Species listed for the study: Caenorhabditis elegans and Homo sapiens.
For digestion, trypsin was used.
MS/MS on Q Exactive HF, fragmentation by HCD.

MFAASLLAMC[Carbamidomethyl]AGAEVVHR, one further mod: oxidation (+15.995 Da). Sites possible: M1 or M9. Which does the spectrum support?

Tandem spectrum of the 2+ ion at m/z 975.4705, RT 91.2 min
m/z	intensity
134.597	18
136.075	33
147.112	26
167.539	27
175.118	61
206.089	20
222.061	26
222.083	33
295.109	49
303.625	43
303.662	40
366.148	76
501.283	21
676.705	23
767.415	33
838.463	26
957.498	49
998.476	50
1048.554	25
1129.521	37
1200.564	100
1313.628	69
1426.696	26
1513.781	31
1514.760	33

The modification is placed on M1, which gives M[Oxidation]FAASLLAMC[Carbamidomethyl]AGAEVVHR. The fragment evidence, b3 at 366.148, y11 at 1200.564 and y12 at 1313.628, agrees with M1 but not with M9.

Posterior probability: 99%
Explained peaks: [(175.118, "y1"), (295.109, "b2"), (366.148, "b3"), (767.415, "y7"), (838.463, "y8"), (998.476, "y9"), (1129.521, "y10"), (1200.564, "y11"), (1313.628, "y12"), (1513.781, "y14")]